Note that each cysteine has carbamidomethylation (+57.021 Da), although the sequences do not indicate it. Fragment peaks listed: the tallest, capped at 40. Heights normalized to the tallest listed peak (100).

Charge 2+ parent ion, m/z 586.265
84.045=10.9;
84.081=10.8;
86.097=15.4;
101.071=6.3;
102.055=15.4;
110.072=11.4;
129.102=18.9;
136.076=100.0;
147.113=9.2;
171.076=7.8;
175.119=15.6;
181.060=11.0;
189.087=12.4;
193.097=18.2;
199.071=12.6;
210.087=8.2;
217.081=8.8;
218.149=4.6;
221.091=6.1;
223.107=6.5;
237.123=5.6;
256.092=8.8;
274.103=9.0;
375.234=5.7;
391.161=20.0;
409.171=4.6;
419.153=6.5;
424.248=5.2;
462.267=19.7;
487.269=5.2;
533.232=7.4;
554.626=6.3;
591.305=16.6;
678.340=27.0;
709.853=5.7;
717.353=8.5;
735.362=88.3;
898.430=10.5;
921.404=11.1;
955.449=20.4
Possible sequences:
#1 ESGYGSESSLR 0.99
Elemental formula: C47H74N14O21
Monoisotopic mass: 1170.5153 Da
Matched intensity: 72%
Bond coverage: 8 of 10
Protein's organism: Homo sapiens
Observed mass: 1170.515 Da
Order taken from the database: E1-S2, S9-L10
Explained peaks:
84.045=10.9 = immonium E-18;
84.081=10.8 = none;
86.097=15.4 = immonium L/I;
101.071=6.3 = none;
102.055=15.4 = a1;
110.072=11.4 = none;
129.102=18.9 = none;
136.076=100.0 = immonium Y;
147.113=9.2 = none;
171.076=7.8 = none;
175.119=15.6 = y1;
181.060=11.0 = none;
189.087=12.4 = a2;
193.097=18.2 = int GY-28;
199.071=12.6 = b2-18;
210.087=8.2 = none;
217.081=8.8 = b2;
218.149=4.6 = none;
221.091=6.1 = int GY;
223.107=6.5 = none;
237.123=5.6 = none;
256.092=8.8 = b3-18;
274.103=9.0 = b3;
375.234=5.7 = y3;
391.161=20.0 = none;
409.171=4.6 = none;
419.153=6.5 = b4-18;
424.248=5.2 = none;
462.267=19.7 = y4;
487.269=5.2 = none;
533.232=7.4 = none;
554.626=6.3 = none;
591.305=16.6 = y5;
678.340=27.0 = y6;
709.853=5.7 = none;
717.353=8.5 = y7-18;
735.362=88.3 = y7;
898.430=10.5 = y8;
921.404=11.1 = none;
955.449=20.4 = y9

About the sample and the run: Sampled organism(s): Homo sapiens. Method used for fragmentation: HCD.